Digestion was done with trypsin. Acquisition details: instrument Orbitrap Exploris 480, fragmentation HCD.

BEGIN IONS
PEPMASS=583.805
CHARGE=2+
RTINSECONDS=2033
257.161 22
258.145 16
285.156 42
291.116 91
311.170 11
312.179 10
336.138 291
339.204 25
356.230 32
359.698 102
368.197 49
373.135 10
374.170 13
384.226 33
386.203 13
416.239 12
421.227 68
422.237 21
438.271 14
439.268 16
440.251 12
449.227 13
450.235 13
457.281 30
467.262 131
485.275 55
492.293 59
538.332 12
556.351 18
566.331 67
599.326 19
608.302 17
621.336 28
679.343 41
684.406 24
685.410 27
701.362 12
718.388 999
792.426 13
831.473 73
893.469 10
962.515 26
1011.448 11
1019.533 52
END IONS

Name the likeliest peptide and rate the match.
FGMIPEFIGR
Confidence: 99%

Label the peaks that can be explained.
311.170: y(5)²⁺, 336.138: b(3), 359.698: y(6)²⁺, 374.170: int. PEF, 416.239: y(7)²⁺, 492.293: y(4), 621.336: y(5), 701.362: y(6)-NH3, 718.388: y(6), 831.473: y(7), 962.515: y(8), 1019.533: y(9)
Another precursor seems to contribute: AVNEEIAQTLAAFDQK, charge 3, m/z 583.30; its peaks: 285.156: b(3), 608.302: y(5), 679.343: y(6), 792.426: y(7), 893.469: y(8)